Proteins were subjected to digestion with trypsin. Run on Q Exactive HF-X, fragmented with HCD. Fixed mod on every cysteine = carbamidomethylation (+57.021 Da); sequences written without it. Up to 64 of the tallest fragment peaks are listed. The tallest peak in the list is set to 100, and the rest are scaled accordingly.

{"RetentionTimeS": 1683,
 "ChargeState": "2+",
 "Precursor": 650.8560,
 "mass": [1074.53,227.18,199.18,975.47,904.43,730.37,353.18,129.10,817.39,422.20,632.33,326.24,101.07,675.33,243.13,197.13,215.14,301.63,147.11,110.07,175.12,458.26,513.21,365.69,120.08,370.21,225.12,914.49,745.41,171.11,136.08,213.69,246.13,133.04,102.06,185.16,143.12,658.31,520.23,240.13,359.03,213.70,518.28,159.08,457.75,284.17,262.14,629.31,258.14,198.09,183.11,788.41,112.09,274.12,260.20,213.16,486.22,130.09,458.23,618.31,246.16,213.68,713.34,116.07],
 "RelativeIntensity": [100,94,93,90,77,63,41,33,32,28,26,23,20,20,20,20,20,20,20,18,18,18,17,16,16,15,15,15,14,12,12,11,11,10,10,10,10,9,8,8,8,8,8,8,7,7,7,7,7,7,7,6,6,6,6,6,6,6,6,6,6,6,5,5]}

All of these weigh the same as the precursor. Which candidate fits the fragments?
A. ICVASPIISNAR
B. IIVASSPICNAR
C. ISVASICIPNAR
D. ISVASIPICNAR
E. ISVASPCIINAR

Pick B, IIVASSPICNAR. Matching b and y ions: 3 for A, 11 for B, 5 for C, 6 for D and 3 for E.

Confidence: firm
Matched peaks: 112.09 = imm. R-NH3, 133.04 = imm. C(cam), 143.12 = internal VA-CO, 159.08 = internal AS, 171.11 = internal VA, 175.12 = y(1), 185.16 = internal IV-CO, 199.18 = a(2), 213.16 = internal IV, 227.18 = b(2), 240.13 = internal VAS-H2O, 246.13 = internal IC-CO, 246.16 = y(2), 258.14 = internal VAS, 274.12 = internal IC, 326.24 = b(3), 365.69 = y(6) 2+, 520.23 = y(4), 713.34 = y(6)-NH3, 730.37 = y(6), 817.39 = y(7), 904.43 = y(8), 975.47 = y(9), 1074.53 = y(10)